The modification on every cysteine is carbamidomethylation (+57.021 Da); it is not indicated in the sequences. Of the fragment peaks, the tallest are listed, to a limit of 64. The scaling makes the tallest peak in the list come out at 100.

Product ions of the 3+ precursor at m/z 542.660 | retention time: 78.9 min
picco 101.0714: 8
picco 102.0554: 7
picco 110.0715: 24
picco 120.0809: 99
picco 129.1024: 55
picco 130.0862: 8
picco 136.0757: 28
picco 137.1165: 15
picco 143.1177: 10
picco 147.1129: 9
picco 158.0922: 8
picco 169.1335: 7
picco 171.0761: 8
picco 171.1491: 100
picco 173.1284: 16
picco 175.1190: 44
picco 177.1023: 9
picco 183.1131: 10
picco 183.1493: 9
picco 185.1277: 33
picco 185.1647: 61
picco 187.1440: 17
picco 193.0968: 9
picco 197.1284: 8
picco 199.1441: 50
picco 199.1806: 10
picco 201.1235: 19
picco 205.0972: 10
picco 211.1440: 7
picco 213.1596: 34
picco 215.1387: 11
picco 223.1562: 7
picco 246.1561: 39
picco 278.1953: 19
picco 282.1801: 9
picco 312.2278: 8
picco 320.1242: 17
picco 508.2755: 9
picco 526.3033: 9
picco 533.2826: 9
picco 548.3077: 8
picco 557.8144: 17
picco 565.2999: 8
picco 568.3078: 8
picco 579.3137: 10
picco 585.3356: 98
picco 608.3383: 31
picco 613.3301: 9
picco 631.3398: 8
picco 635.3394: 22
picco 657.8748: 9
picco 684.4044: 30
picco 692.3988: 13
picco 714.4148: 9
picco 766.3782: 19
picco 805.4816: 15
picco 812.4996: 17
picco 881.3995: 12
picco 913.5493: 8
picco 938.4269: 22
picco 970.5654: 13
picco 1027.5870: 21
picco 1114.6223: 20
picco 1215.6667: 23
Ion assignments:
- y1, 175.1190
- y2, 246.1561
- y5, 585.3356
- y6, 684.4044
- y7, 812.4996
- y8, 913.5493
- y9, 970.5654
- y10, 1027.5870
- y11, 1114.6223
- y11++, 557.8144
- y12, 1215.6667
- y12++, 608.3383
- y13++, 657.8748
- y14++, 714.4148
- b2, 199.1441
- b3, 312.2278
- y1-NH3, 158.0922
- y5-NH3, 568.3078
- a2, 171.1491
- VP-CO internal, 169.1335
- VT-CO internal, 173.1284
- VT-H2O internal, 183.1131
- PL-CO internal, 183.1493
- VL-CO internal, 185.1647
- VP internal, 197.1284
- VT internal, 201.1235
- PL internal, 211.1440
- VL internal, 213.1596
- immonium E, 102.0554
Peptide candidates:
#1 VVLVTSGGTKVPLEAR, probability 0.99
Protein: Phosphopantothenate--cysteine ligase (PPCS, Q9HAB8); Residues: 37-52; Species: Homo sapiens; Neutral mass: 1624.958 Da

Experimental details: The sample under study is from Homo sapiens. The sample: material: breast tumour tissue (FFPE) spiked with super-SILAC mix. enzyme=trypsin. Fragmentation | HCD.